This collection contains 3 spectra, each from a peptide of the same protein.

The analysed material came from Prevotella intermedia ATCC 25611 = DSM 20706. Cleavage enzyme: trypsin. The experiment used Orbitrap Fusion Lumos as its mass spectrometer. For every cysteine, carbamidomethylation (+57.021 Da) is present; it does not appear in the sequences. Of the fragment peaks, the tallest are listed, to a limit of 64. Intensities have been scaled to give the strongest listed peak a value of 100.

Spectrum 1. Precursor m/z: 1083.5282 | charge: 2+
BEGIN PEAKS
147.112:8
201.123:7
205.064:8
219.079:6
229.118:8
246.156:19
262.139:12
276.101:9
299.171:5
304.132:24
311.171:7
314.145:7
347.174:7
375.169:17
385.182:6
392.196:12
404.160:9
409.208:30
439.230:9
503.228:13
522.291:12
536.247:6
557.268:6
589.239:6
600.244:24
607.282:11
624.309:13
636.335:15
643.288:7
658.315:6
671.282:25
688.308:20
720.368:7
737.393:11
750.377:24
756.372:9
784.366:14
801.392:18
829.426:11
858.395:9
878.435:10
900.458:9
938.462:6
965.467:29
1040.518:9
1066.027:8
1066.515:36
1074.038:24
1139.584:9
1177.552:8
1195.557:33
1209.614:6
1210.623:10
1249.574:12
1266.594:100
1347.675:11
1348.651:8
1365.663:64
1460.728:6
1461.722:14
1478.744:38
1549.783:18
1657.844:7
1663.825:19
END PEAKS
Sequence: VGM(ox)AQNALVAETSQNNIFDK
Confidence: 99%
Fragment ions: y1 (147.11), int. GM(ox) (205.06), int. M(ox)A (219.08), y2 (262.14), int. GM(ox)A (276.10), int. NAL (299.17), b3 (304.13), b4-CH4SO (311.17), int. AQN (314.15), a4 (347.17), b4 (375.17), int. AQNA (385.18), int. GM(ox)AQ (404.16), y3 (409.21), b5-CH4SO (439.23), b5 (503.23), y4 (522.29), b6-NH3 (600.24), b7-CH4SO (624.31), y5 (636.34), b7-NH3 (671.28), b7 (688.31), b8-CH4SO (737.39), y6 (750.38), b8-NH3 (784.37), b8 (801.39), y7 (878.44), b9 (900.46), y8 (965.47), y9 (1066.52), y10-H2O (1177.55), y10 (1195.56), y11-NH3 (1249.57), y11 (1266.59), y12 (1365.66), y13-H2O (1460.73), y13-NH3 (1461.72), y13 (1478.74), y14 (1549.78), y15 (1663.83)

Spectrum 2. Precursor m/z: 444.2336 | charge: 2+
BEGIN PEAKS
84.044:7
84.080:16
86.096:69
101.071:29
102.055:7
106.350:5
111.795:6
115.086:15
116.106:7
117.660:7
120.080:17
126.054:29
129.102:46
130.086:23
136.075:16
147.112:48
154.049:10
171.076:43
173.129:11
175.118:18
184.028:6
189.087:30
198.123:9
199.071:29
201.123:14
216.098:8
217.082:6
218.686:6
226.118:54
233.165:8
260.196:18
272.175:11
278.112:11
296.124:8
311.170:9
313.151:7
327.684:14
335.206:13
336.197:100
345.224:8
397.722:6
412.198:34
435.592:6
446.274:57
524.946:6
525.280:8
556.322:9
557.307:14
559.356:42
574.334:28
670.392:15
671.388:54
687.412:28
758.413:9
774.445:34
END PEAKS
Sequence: ESPQWLK
Confidence: 99%
Fragment ions: imm. E-H2O (84.04), imm. K-NH3 (84.08), imm. L/I (86.10), imm. Q (101.07), a1 (102.06), y1-H2O (129.10), y1-NH3 (130.09), y1 (147.11), a2 (189.09), int. PQ-CO (198.12), b2-H2O (199.07), b2 (217.08), int. PQ (226.12), y2 (260.20), b3-H2O (296.12), int. SPQ (313.15), y5-NH3(2+) (327.68), y5(2+) (336.20), int. PQW (412.20), y3 (446.27), int. PQWL (525.28), y4-H2O (556.32), y4-NH3 (557.31), y4 (574.33), y5 (671.39), y6 (758.41)
Another precursor seems to contribute: LSQLTGLR [z=2] - y1 (175.12), b2 (201.12), y3 (345.22), y5 (559.36), y6 (687.41), y7 (774.45)

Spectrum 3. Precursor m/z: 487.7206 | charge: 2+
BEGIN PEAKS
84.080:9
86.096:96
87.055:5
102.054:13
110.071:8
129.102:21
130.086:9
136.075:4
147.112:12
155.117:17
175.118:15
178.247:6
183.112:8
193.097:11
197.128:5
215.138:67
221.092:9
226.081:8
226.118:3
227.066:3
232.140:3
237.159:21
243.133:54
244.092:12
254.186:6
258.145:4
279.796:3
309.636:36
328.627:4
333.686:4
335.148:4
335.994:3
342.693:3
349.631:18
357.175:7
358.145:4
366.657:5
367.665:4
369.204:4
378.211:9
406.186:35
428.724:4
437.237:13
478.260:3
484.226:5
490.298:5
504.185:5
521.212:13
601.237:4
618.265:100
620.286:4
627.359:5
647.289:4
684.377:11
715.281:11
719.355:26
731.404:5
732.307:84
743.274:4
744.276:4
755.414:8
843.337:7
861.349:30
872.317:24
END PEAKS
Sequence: IENPDACR
Confidence: 99%
Fragment ions: imm. L/I (86.10), imm. N (87.06), imm. E (102.05), y1 (175.12), a2 (215.14), int. EN-H2O (226.08), b2 (243.13), int. EN (244.09), y5(2+) (309.64), y2 (335.15), b3 (357.18), y6-NH3(2+) (358.15), y6(2+) (366.66), y3 (406.19), y4-NH3 (504.19), y4 (521.21), y5-NH3 (601.24), y5 (618.27), y6-NH3 (715.28), y6 (732.31), y7-H2O (843.34), y7 (861.35)

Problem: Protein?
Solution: Phenylalanine--tRNA ligase beta subunit (pheT, A0A2A6EHW7).

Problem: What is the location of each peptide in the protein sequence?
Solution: IENPDACR (220-227), ESPQWLK (241-247), VGMAQNALVAETSQNNIFDK (653-672).

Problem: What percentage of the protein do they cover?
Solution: 4% (35 of 822 residues).